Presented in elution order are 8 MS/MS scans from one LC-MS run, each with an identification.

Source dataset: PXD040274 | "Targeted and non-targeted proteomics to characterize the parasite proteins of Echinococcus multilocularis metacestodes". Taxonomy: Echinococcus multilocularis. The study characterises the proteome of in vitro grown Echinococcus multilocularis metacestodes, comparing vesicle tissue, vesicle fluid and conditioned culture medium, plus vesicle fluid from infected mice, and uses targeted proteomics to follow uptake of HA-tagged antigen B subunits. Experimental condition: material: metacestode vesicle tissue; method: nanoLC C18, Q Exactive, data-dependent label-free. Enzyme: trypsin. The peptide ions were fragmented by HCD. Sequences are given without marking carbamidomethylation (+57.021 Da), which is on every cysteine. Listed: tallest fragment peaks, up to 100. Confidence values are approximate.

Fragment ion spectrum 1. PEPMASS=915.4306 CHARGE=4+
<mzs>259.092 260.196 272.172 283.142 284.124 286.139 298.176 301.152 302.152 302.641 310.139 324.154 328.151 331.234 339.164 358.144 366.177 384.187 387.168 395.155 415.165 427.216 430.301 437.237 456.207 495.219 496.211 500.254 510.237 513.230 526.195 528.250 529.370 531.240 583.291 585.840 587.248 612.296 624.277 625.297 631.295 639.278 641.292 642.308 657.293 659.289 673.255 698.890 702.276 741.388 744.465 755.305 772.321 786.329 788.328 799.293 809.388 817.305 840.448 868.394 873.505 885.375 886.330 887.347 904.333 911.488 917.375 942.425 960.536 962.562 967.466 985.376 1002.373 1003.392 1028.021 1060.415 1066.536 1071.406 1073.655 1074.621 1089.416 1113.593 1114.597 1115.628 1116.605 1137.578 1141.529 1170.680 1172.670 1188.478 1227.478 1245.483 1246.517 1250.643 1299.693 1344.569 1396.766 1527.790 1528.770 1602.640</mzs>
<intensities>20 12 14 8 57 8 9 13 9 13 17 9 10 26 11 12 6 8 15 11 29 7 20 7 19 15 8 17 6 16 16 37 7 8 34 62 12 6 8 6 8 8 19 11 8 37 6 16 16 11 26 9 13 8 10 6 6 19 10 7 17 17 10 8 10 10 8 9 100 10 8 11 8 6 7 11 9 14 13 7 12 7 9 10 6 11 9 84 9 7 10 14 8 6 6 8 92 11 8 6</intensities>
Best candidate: ANPTEQMDDSVGVEEPEGMLMPEPISESQVVALK picked at isotope +2, almost certain, 99%
Modifications: none
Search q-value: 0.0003
Species: Echinococcus multilocularis
Observed mass: 3657.693 Da (M+2 peak)
Matched peaks:
260.196,y2
331.234,y3
430.301,y4
529.370,y5
744.465,y7
873.505,y8
960.536,y9
1170.680,y11
585.840,y11^2+
1299.693,y12
1396.766,y13
698.890,y13^2+
1527.790,y14
1028.021,y19^2+
283.142,b3
384.187,b4
513.230,b5
641.292,b6
772.321,b7
887.347,b8
1002.373,b9
1089.416,b10
1188.478,b11
1245.483,b12
1344.569,b13
1602.640,b15
366.177,b4-H2O
495.219,b5-H2O
496.211,b5-NH3
755.305,b7-NH3
985.376,b9-NH3
1071.406,b10-H2O
1227.478,b12-H2O
259.092,EE internal
284.124,PEG internal
286.139,GVE internal
298.176,PIS internal
302.152,GML internal
310.139,PTE-H2O internal
324.154,PEP internal
328.151,PTE internal
358.144,MPE internal
415.165,PEGM internal
427.216,EPIS internal
437.237,PEPI internal
456.207,PTEQ internal
528.250,PEGML internal
587.248,PTEQM internal
642.308,PISESQ internal
659.289,PEGMLM internal
702.276,PTEQMD internal

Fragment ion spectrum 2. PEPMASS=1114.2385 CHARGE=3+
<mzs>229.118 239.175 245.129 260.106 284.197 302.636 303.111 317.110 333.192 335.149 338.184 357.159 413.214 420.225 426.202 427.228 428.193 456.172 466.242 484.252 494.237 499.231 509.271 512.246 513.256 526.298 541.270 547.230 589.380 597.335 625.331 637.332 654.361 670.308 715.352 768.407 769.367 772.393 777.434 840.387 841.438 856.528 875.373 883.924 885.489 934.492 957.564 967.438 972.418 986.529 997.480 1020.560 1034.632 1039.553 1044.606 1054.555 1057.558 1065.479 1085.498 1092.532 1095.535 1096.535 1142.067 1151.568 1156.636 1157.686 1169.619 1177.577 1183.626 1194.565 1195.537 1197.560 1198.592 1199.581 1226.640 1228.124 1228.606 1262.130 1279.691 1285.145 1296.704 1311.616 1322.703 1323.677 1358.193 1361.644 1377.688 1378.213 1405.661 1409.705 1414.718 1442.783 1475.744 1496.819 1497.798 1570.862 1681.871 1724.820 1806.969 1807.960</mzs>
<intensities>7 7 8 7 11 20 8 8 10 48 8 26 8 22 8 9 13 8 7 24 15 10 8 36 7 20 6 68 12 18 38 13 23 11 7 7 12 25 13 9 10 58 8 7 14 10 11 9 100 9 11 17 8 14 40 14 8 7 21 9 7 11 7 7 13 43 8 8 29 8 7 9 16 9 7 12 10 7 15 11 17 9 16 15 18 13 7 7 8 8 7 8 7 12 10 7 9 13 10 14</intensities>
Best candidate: LSSSHIFLTAVSNDADGQSLLYSRPFISWK picked at isotope +1, almost certain, 99%
Modifications: none
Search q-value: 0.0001
Species: Echinococcus multilocularis
Observed mass: 3339.694 Da (M+1 peak)
Matched peaks:
333.192,y2
420.225,y3
777.434,y6
1020.560,y8
1183.626,y9
1296.704,y10
1496.819,y12
934.492,y16^2+
1092.532,y19^2+
1142.067,y20^2+
1177.577,y21^2+
1228.124,y22^2+
1358.193,y24^2+
1414.718,y25^2+
512.246,b5
625.331,b6
772.393,b7
885.489,b8
986.529,b9
1057.558,b10
1156.636,b11
1279.691,y10-NH3
494.237,b5-H2O
1039.553,b10-H2O
1151.568,b22-H2O^2+
484.252,a5
597.335,a6
317.110,SND internal
338.184,SHI internal

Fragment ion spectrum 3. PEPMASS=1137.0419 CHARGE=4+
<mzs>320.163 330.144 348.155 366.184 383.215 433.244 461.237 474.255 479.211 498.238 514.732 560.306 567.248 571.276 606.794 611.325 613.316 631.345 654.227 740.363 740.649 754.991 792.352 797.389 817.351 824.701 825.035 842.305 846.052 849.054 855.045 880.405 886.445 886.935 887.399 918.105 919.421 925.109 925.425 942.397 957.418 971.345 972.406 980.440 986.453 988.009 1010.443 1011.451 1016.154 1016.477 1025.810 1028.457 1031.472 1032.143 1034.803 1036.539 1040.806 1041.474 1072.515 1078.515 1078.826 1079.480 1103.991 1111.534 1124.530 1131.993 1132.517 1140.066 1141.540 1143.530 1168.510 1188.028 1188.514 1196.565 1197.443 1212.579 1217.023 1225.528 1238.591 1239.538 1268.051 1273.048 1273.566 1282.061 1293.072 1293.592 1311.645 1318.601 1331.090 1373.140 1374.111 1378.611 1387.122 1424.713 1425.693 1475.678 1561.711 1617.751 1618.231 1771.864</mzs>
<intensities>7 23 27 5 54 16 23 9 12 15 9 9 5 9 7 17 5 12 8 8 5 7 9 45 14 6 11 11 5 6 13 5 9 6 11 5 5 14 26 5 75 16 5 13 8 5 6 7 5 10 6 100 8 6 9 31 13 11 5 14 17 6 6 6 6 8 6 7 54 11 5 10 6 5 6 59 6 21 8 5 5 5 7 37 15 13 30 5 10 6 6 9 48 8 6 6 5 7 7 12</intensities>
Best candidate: STPSGHCDEPEKPSIHYFHQDIPIPSYLVALACGELDHAR picked at isotope +1, almost certain, 99%
Modifications: only the fixed ones
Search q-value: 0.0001
Species: Echinococcus multilocularis
Observed mass: 4544.138 Da (M+1 peak)
Matched peaks:
383.215,y3
498.238,y4
611.325,y5
740.363,y6
797.389,y7
957.418,y8
479.211,y8^2+
1028.457,y9
514.732,y9^2+
1141.540,y10
571.276,y10^2+
1212.579,y11
606.794,y11^2+
1311.645,y12
1424.713,y13
1771.864,y16
886.445,y16^2+
567.248,b6
842.305,b8
971.345,b9
1197.443,b11
880.405,b16^2+
1103.991,b19^2+
1225.528,b21^2+
817.351,b21^3+
1282.061,b22^2+
855.045,b22^3+
887.399,b23^3+
1387.122,b24^2+
925.109,b24^3+
986.453,b26^3+
1040.806,b27^3+
1078.515,b28^3+
1111.534,b29^3+
1196.565,b32^3+
366.184,y3-NH3
1010.443,y9-H2O
1124.530,y10-NH3
1217.023,b21-NH3^2+
1273.048,b22-H2O^2+
1273.566,b22-NH3^2+
1378.611,b24-NH3^2+
1132.517,p-NH3^4+
330.144,PSY-H2O internal
348.155,PSY internal
461.237,IPSY internal
560.306,PSYLV internal
631.345,PSYLVA internal
654.227,PSGHCD internal
1011.451,y9-H2O iso1

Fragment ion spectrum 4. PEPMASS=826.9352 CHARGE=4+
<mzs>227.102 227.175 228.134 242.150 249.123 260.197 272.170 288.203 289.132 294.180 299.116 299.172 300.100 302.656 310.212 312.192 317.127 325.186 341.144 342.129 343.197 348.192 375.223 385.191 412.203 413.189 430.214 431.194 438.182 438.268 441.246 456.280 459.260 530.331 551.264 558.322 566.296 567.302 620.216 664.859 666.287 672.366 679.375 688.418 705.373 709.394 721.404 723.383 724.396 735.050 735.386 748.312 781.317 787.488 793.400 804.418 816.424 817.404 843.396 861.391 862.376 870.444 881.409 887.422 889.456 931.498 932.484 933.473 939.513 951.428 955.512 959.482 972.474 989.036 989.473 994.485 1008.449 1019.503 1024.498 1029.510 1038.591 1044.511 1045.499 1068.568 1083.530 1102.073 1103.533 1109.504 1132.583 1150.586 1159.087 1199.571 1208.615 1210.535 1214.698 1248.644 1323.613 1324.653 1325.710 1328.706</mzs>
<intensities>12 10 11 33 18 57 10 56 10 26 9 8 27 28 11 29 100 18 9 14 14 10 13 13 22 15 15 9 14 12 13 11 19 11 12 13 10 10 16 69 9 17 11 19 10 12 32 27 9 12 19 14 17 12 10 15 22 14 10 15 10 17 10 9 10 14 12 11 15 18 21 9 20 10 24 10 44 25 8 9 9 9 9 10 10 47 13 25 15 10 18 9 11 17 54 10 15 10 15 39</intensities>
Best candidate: QGMLPLTFVNPEDYDKIQPSDKVSLLDLK picked at isotope +1, highly likely, 90%
Modifications: none
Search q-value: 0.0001
Species: Echinococcus multilocularis
Observed mass: 3303.712 Da (M+1 peak)
Matched peaks:
260.197,y2
375.223,y3
688.418,y6
787.488,y7
1214.698,y11
931.498,y16^2+
989.036,y17^2+
1102.073,y19^2+
735.050,y19^3+
1159.087,y20^2+
1208.615,y21^2+
317.127,b3
430.214,b4
1045.499,b18^2+
1325.710,y12-NH3
1150.586,y20-NH3^2+
299.116,b3-H2O
300.100,b3-NH3
412.203,b4-H2O
413.189,b4-NH3
723.383,b7-H2O
870.444,b8-H2O
972.474,b17-H2O^2+
289.132,a3
294.180,PLT-H2O internal
312.192,PLT internal
341.144,NPE internal
342.129,PED internal
343.197,DKV internal
348.192,TFV internal
459.260,PLTF internal
558.322,PLTFV internal
620.216,PEDYD internal
672.366,PLTFVN internal
748.312,PEDYDK internal
735.386,y19^3+ iso1

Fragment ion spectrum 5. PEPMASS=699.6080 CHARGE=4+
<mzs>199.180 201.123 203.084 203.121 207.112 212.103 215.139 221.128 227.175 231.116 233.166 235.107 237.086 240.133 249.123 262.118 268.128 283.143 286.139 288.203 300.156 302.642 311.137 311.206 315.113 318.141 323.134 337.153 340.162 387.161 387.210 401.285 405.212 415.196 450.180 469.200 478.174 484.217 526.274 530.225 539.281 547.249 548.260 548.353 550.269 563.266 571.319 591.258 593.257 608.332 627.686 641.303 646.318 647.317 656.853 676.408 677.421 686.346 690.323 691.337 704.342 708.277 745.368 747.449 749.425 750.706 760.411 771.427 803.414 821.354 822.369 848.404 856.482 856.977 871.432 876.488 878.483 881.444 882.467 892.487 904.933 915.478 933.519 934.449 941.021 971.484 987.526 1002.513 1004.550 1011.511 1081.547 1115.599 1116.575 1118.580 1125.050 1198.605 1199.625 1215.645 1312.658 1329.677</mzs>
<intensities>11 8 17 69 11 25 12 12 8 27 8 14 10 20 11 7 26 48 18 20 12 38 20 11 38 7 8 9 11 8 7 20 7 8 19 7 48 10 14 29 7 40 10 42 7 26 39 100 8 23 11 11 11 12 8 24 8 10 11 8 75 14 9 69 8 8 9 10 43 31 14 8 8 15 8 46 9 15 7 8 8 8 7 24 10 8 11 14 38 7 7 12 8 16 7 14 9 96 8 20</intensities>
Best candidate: VMPGCYLIVPSTFNPNQEAQFIIR picked at isotope +1, almost certain, 99%
Modifications: only the fixed ones
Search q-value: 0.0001
Species: Echinococcus multilocularis
Observed mass: 2794.403 Da (M+1 peak)
Matched peaks:
288.203,y2
401.285,y3
548.353,y4
676.408,y5
747.449,y6
876.488,y7
1004.550,y8
1118.580,y9
1215.645,y10
608.332,y10^2+
1329.677,y11
881.444,y15^2+
987.526,y17^2+
231.116,b2
708.277,b6
821.354,b7
934.449,b8
1198.605,y10-NH3
1312.658,y11-NH3
1116.575,y19-H2O^2+
203.121,a2
268.128,PST-H2O internal
286.139,PST internal
315.113,PGC internal
340.162,PNQ internal
469.200,PNQE internal
478.174,PGCY internal
547.249,PSTFN internal
550.269,CYLI internal
591.258,PGCYL internal
704.342,PGCYLI internal

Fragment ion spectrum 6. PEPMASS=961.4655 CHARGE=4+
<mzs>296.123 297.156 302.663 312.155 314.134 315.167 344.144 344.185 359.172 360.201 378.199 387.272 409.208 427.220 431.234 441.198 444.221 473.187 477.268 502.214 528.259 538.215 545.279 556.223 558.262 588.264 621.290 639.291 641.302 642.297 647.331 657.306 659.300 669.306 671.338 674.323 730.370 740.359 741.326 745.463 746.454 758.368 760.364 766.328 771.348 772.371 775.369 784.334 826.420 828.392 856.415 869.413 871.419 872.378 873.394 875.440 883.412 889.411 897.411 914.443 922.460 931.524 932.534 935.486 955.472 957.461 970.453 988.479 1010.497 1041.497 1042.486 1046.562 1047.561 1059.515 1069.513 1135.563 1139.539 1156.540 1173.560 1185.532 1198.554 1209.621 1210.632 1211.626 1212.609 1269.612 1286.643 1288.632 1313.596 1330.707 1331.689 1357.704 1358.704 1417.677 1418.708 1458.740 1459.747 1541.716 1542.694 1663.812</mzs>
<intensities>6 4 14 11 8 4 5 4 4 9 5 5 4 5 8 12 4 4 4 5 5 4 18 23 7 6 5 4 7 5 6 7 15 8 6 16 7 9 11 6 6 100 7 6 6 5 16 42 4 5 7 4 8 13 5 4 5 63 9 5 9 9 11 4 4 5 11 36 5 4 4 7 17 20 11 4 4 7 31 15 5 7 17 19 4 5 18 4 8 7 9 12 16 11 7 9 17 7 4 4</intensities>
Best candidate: KQSEDAVPDVEDLDILETPESLMLNAVNTENAQGR picked at isotope +2, almost certain, 99%
Modifications: none
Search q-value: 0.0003
Species: Echinococcus multilocularis
Observed mass: 3841.833 Da (M+2 peak)
Matched peaks:
360.201,y3
431.234,y4
545.279,y5
674.323,y6
775.369,y7
889.411,y8
988.479,y9
1059.515,y10
1173.560,y11
1286.643,y12
1417.677,y13
922.460,y17^2+
588.264,b5
659.300,b6
758.368,b7
970.453,b9
1069.513,b10
1198.554,b11
1313.596,b12
657.306,b12^2+
1541.716,b14
771.348,b14^2+
1212.609,b22^2+
528.259,y5-NH3
871.419,y8-H2O
872.378,y8-NH3
1041.497,y10-H2O
1042.486,y10-NH3
1156.540,y11-NH3
1269.612,y12-NH3
740.359,b7-H2O
875.440,b16-H2O^2+
730.370,a7
296.123,PES-H2O internal
297.156,VNT-H2O internal
312.155,VPD internal
314.134,PES internal
315.167,VNT internal
344.144,DVE internal
344.185,LET internal
359.172,MLN internal
427.220,PESL internal
441.198,PDVE internal
473.187,EDLD internal
556.223,PDVED internal
558.262,PESLM internal
669.306,PDVEDL internal

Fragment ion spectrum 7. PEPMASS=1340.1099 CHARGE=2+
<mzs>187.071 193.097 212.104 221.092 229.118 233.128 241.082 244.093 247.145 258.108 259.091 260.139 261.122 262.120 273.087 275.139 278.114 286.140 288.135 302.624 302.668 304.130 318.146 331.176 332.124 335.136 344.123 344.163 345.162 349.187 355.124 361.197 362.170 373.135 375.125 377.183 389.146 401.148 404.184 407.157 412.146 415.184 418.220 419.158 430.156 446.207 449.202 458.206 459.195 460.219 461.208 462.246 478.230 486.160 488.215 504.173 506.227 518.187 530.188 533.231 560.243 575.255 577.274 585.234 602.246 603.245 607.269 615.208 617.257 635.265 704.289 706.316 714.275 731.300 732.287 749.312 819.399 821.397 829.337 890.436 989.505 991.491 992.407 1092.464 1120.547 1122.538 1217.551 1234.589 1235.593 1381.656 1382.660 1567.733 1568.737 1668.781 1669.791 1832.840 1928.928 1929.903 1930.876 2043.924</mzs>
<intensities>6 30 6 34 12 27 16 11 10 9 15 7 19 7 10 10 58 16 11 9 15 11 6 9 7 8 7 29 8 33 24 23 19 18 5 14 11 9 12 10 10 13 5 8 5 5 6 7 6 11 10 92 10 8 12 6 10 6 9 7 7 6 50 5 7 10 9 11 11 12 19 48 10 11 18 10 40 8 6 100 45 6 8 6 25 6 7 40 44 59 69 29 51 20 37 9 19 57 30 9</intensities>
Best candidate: GYGVEENPYTWFNMVALEDTWR picked at isotope +2, almost certain, 99%
Modifications: none
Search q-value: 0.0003
Species: Echinococcus multilocularis
Observed mass: 2678.205 Da (M+2 peak)
Matched peaks:
361.197,y2
462.246,y3
577.274,y4
706.316,y5
819.399,y6
890.436,y7
989.505,y8
1120.547,y9
1234.589,y10
1381.656,y11
1567.733,y12
1668.781,y13
221.092,b2
278.114,b3
377.183,b4
506.227,b5
635.265,b6
749.312,b7
560.243,y4-NH3
1217.551,y10-NH3
488.215,b5-H2O
617.257,b6-H2O
731.300,b7-H2O
732.287,b7-NH3
829.337,b8-NH3
992.407,b9-NH3
1092.464,b10-H2O
193.097,a2
349.187,a4
478.230,a5
607.269,a6
212.104,NP internal
229.118,VE internal
233.128,PY-CO internal
241.082,EE-H2O internal
244.093,EN internal
259.091,EE internal
260.139,TW-CO internal
261.122,PY internal
262.120,FN internal
286.140,GVE internal
288.135,TW internal
344.163,PYT-H2O internal
345.162,NMV internal
355.124,EEN-H2O internal
362.170,PYT internal
373.135,EEN internal
415.184,GVEE internal
449.202,YGVE internal
1235.593,y10 iso1
1382.660,y11 iso1
1568.737,y12 iso1
1669.791,y13 iso1

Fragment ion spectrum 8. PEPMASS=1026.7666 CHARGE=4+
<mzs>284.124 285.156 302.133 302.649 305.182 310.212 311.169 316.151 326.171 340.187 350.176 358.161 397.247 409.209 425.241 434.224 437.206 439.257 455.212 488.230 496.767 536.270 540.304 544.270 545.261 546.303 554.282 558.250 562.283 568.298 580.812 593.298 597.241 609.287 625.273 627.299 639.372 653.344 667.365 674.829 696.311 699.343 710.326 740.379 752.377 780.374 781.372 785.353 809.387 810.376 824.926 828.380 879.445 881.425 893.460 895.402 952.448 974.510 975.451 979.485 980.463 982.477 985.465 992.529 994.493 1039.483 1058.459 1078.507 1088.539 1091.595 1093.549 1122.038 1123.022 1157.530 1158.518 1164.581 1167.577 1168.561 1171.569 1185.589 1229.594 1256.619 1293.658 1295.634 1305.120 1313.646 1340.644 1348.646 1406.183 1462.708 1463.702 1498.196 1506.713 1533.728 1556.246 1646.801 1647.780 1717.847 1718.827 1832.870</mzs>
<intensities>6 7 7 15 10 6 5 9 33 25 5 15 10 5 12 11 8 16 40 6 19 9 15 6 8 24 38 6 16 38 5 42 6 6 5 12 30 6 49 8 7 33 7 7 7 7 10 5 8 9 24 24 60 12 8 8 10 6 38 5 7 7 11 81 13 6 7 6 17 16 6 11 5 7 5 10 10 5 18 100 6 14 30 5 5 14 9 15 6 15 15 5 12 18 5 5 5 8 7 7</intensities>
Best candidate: VPIEDLPDLVSDLANGIVSWHDALANYPLFEHQEASK picked at isotope +1, highly likely, 95%
Modifications: none
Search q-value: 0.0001
Species: Echinococcus multilocularis
Observed mass: 4103.037 Da (M+1 peak)
Matched peaks:
305.182,y3
434.224,y4
562.283,y5
699.343,y6
350.176,y6^2+
828.380,y7
975.451,y8
488.230,y8^2+
1088.539,y9
1185.589,y10
593.298,y10^2+
1348.646,y11
674.829,y11^2+
1462.708,y12
1533.728,y13
1646.801,y14
1717.847,y15
1832.870,y16
985.465,y17^2+
1078.507,y18^2+
1122.038,y19^2+
1171.569,y20^2+
781.372,y20^3+
1256.619,y22^2+
1313.646,y23^2+
1506.713,y27^2+
1556.246,y28^2+
1718.827,y31^2+
310.212,b3
439.257,b4
554.282,b5
667.365,b6
879.445,b8
992.529,b9
1091.595,b10
1293.658,b12
544.270,y5-H2O
545.261,y5-NH3
810.376,y7-H2O
1167.577,y10-H2O
1168.561,y10-NH3
1305.120,y23-NH3^2+
1340.644,y24-NH3^2+
1498.196,y27-NH3^2+
536.270,b5-H2O
974.510,b9-H2O
639.372,a6
284.124,VSD-H2O internal
285.156,NGI internal
302.133,VSD internal
316.151,SDL internal
326.171,DLP internal
340.187,PIE internal
358.161,IED internal
425.241,PDLV internal
455.212,PIED internal
568.298,PIEDL internal
627.299,PDLVSD internal
752.377,PLFEHQ internal
1463.702,y12 iso1